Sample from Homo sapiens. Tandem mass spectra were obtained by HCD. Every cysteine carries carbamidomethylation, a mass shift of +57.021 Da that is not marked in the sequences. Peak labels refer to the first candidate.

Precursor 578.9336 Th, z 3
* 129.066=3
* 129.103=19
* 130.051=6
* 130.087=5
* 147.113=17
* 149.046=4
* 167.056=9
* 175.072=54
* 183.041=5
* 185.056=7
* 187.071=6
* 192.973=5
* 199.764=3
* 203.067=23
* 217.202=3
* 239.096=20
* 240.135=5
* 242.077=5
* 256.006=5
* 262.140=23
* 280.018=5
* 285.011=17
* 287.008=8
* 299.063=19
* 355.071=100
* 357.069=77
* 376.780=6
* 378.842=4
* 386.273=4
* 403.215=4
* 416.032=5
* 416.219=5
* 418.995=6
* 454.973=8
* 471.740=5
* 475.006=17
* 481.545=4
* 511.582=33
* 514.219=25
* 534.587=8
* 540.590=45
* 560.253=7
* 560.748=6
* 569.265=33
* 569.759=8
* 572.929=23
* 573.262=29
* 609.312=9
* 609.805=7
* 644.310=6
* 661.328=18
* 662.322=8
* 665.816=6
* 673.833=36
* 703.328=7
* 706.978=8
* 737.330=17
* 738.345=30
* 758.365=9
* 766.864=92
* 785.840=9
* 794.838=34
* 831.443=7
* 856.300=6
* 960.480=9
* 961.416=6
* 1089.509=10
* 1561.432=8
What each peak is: 147.113 y1+, 262.140 y2+, 661.328 y5+, 831.443 y7+, 416.219 y7++, 960.480 y8+, 1089.509 y9+, 609.312 y10++, 673.833 y11++, 738.345 y12++, 766.864 y13++, 511.582 y13+++, 540.590 y14+++, 203.067 b2+, 737.330 b13++, 794.838 b14++, 129.103 y1-H2O+, 130.087 y1-NH3+, 644.310 y5-NH3+, 471.740 y8-H2O++, 185.056 b2-H2O+, 242.077 b3-H2O+, 785.840 b14-H2O++, 175.072 a2+, 572.929 precursor-H2O+++, 573.262 precursor-NH3+++, 187.071 internal-GE
ID: DSGEEKEEGINREDK, 0.99
PTMs: none
Precursor error: +4.9 ppm
Share of listed intensity explained: 53%
Backbone bonds with an ion: 11 of 14
Neutral mass: 1733.779 Da